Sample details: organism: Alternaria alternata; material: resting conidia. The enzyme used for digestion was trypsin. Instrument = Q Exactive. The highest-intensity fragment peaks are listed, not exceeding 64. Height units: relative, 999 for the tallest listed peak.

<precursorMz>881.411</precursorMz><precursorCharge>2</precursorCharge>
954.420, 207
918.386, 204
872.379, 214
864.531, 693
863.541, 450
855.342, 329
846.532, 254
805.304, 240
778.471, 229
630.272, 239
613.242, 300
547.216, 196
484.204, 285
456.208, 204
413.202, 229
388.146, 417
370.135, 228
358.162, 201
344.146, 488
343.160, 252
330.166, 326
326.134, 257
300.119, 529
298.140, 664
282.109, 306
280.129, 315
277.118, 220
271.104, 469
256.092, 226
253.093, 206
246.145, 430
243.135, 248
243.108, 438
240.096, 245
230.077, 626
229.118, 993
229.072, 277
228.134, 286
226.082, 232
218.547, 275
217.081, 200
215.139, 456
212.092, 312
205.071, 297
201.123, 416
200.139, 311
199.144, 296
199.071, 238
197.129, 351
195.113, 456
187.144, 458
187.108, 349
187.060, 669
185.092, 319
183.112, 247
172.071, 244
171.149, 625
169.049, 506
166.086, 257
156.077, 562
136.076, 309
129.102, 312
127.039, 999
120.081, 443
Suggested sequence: NGTDLENQVDTTLDNL
ID confidence: high
Modified residues: none | Theoretical neutral mass: 1760.8065 Da | Bond coverage: 5 of 15 | Source protein: Transaldolase (AA0117_g5183, A0A177DIQ1) | Location: 63-78
What each peak is: y2-NH3 (229.118) | y3-NH3 (344.146) | y2 (246.145) | b4 (388.146) | b8-NH3 (855.342) | int(TDL) (330.166) | b6-NH3 (613.242) | y2-H2O (228.134) | b5-NH3 (484.204) | y3-H2O (343.160) | b2 (172.071) | b6 (630.272) | b4-H2O (370.135) | b3-NH3 (256.092) | b8 (872.379) | b9-NH3 (954.420) | int(DLE) (358.162)